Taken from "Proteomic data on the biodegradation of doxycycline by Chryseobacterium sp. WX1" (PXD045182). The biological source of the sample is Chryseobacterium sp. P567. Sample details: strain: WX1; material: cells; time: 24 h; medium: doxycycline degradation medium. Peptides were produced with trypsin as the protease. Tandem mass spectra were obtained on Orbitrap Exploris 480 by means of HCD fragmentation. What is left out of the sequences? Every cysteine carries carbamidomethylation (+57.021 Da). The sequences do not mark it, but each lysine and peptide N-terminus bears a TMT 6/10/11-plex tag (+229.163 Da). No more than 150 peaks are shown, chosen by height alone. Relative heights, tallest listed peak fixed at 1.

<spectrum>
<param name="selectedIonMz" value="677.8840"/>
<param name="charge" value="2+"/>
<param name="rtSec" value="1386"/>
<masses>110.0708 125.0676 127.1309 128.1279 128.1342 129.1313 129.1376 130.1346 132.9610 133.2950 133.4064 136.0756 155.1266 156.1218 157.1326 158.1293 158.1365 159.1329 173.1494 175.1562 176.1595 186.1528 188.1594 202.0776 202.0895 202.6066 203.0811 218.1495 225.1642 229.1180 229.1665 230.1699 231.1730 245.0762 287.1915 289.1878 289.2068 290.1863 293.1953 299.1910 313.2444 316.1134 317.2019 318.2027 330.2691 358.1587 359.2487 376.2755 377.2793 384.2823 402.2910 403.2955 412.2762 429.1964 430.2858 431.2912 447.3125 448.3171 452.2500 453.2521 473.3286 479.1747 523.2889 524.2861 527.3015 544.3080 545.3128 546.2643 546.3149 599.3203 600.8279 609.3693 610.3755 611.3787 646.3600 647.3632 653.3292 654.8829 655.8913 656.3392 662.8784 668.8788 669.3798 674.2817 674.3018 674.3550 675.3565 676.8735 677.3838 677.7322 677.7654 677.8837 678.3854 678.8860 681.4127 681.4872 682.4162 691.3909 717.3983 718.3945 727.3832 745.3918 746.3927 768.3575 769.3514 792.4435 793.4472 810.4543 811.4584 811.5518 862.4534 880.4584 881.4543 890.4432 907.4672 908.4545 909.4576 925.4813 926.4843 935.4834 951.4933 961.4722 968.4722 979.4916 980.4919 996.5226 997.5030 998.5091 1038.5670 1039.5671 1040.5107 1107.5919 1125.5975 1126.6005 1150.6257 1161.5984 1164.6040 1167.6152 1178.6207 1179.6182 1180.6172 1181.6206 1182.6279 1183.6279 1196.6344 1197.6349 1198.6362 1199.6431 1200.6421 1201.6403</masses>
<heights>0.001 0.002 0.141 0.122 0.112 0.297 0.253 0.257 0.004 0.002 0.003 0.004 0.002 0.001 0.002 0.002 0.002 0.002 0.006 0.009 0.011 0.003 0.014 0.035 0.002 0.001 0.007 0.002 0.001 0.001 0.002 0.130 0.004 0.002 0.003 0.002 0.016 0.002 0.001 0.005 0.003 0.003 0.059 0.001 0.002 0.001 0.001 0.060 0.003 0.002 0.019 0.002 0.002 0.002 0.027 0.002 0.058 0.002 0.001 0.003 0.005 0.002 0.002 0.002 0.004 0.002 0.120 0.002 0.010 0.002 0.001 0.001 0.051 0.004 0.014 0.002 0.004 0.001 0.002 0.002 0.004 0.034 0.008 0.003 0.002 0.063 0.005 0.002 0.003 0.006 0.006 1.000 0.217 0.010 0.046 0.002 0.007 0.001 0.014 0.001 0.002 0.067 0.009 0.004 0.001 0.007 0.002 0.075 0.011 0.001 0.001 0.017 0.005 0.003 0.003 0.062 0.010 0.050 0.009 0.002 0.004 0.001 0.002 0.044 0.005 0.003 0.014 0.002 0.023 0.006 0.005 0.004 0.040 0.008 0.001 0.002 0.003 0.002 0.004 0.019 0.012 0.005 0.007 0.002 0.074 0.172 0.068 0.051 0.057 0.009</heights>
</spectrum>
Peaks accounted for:
376.2755: y1
447.3125: y2
610.3755: y3
681.4127: y4
810.4543: y5
925.4813: y6
1038.5670: y7
317.2019: b1
430.2858: b2
545.3128: b3
674.3550: b4
745.3918: b5
908.4545: b6
979.4916: b7
359.2487: y1-NH3
792.4435: y5-H2O
907.4672: y6-H2O
412.2762: b2-H2O
527.3015: b3-H2O
656.3392: b4-H2O
727.3832: b5-H2O
890.4432: b6-H2O
289.2068: a1
402.2910: a2
646.3600: a4
717.3983: a5
880.4584: a6
951.4933: a7
668.8788: precursor-H2O²⁺
677.8837: precursor²⁺
229.1180: int ID
245.0762: int DE
316.1134: int DEA
358.1587: int IDE
429.1964: int IDEA
479.1747: int DEAY
136.0756: imm Y
230.1699: intact tag
127.1309: reporter
128.1279: reporter
128.1342: reporter
129.1313: reporter
129.1376: reporter
130.1346: reporter
231.1730: intact tag 13C
318.2027: b1 13C
377.2793: y1 13C
403.2955: a2 13C
431.2912: b2 13C
448.3171: y2 13C
546.3149: b3 13C
611.3787: y3 13C
647.3632: a4 13C
669.3798: precursor-H2O²⁺ 13C
675.3565: b4 13C
678.3854: precursor²⁺ 13C
678.8860: precursor²⁺ 13C2
682.4162: y4 13C
746.3927: b5 13C
793.4472: y5-H2O 13C
811.4584: y5 13C
881.4543: a6 13C
909.4576: b6 13C
926.4843: y6 13C
980.4919: b7 13C
1039.5671: y7 13C
Rank 1: SIDEAYAK - very high
Modified residues: only the fixed ones; Mass error: -0.8 ppm; Explained intensity: 82%; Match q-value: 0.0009; From protein: F0F1 ATP synthase subunit epsilon (EU348_11315, A0A411DN04); Protein positions: 53-60; Peptide ends: one end was not made by the enzyme; Order taken from the database: none